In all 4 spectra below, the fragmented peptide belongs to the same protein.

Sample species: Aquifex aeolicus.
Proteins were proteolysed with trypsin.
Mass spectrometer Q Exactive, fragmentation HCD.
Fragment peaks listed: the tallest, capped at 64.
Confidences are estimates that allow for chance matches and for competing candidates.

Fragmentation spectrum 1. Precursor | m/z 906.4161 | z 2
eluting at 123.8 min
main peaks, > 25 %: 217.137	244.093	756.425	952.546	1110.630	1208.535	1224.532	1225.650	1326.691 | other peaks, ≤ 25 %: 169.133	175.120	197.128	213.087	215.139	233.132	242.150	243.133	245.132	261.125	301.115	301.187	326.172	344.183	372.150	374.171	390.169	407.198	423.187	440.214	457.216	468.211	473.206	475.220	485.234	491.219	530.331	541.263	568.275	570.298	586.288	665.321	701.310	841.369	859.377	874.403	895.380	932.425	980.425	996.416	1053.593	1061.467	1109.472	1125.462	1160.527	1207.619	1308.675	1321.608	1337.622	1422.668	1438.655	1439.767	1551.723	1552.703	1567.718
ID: MIETIVETDDELM[+15.9949]EK
Assignment confidence: 0.95
Runners-up: none
What each peak is:
217.137 → a2
245.132 → b2
374.171 → b3
423.187 → y3
457.216 → b4-H2O
475.220 → b4
570.298 → b5-H2O
665.321 → y5
895.380 → y7
932.425 → y8-CH4SO
996.416 → y8
1061.467 → y9-CH4SO
1125.462 → y9
1160.527 → y10-CH4SO
1224.532 → y10
1337.622 → y11
1438.655 → y12
1567.718 → y13
Probably co-isolated: AGDQLTDGTPVPEEILR/2 at m/z 905.96, with y1 175.120, b3 244.093, b4 372.150, b5 485.234, y4 530.331, b7 701.310, y6 756.425, b9 859.377, y8 952.546, y9 1053.593, y11 1225.650, y12 1326.691, y13 1439.767

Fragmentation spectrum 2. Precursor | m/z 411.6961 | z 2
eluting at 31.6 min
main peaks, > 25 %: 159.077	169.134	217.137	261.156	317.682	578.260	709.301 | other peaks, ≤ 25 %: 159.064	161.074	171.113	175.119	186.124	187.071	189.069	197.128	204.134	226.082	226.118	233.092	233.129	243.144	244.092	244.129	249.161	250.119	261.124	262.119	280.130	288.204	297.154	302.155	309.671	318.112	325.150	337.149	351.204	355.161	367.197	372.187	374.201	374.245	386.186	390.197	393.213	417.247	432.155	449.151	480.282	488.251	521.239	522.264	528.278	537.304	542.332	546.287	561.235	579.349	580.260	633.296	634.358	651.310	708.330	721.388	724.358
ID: IMGMENK
Assignment confidence: 0.99
Runners-up: none
What each peak is:
161.074 → int. MG-CO
189.069 → int. MG
217.137 → a2
226.082 → int. EN-H2O
243.144 → y2-H2O
244.092 → int. EN
244.129 → y2-NH3
261.124 → y4 2+
261.156 → y2
302.155 → b3
318.112 → int. GME
372.187 → y3-H2O
390.197 → y3
432.155 → int. GMEN
449.151 → int. MGME
521.239 → y4
561.235 → y5-NH3
578.260 → y5
709.301 → y6

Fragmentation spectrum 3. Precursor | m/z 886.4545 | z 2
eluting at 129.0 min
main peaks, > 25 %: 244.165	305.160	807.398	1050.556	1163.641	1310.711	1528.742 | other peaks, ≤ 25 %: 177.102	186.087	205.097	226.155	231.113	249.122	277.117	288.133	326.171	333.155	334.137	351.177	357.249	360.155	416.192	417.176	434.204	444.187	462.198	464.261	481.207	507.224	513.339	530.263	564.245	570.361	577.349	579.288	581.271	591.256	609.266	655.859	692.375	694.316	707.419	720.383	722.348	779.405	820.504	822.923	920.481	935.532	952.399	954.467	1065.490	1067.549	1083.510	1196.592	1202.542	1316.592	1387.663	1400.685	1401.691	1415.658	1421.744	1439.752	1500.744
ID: GAGFEFIDDIHGGVIPK
Assignment confidence: 0.99
Runners-up: none
What each peak is:
177.102 → int. GF-CO
186.087 → b3
205.097 → int. GF
226.155 → y2-H2O
244.165 → y2
249.122 → int. FE-CO
277.117 → int. FE
305.160 → a4
333.155 → b4
334.137 → int. GFE
351.177 → int. HGGV
357.249 → y3
434.204 → a5
444.187 → b5-H2O
462.198 → b5
481.207 → int. GFEF
513.339 → y5
570.361 → y6
581.271 → a6
591.256 → b6-H2O
609.266 → b6
655.859 → y12 2+
707.419 → y7
720.383 → y13 2+
722.348 → b7
820.504 → y8
935.532 → y9
952.399 → b9
1050.556 → y10
1065.490 → b10
1163.641 → y11
1202.542 → b11
1310.711 → y12
1316.592 → b13
1387.663 → a14
1415.658 → b14
1421.744 → y13-H2O
1439.752 → y13
1500.744 → a15
1528.742 → b15

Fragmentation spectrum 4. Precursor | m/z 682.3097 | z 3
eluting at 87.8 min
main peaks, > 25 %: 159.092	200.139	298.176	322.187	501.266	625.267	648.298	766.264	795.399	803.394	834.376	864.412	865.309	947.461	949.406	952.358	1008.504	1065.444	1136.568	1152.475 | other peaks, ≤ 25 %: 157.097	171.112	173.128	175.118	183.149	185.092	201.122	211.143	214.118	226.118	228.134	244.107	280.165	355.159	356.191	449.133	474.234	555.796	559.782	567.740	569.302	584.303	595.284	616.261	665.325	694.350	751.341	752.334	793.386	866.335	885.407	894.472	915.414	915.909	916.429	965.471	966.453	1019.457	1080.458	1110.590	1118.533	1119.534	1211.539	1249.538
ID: IGEVHEGAATMDWM[+15.9949]PQEK
Assignment confidence: 0.99
Runners-up: none
What each peak is:
159.092 → Imm-W
171.112 → b2
355.159 → int. PQE
474.234 → b10-H2O 2+
501.266 → y4
584.303 → y5-CH4SO
648.298 → y5
665.325 → b6
793.386 → b8
834.376 → y6
864.412 → b9
885.407 → y7-CH4SO
947.461 → b10-H2O
949.406 → y7
965.471 → b10
1080.458 → y8
1211.539 → b12

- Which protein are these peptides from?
  Elongation factor G (fusA, O66428).

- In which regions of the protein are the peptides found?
  IGEVHEGAATMDWMPQEK (40-57), MIETIVETDDELMEK (219-233), GAGFEFIDDIHGGVIPK (522-538), IMGMENK (633-639).

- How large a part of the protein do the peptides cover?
  8% of the protein: 57 of 699 residues.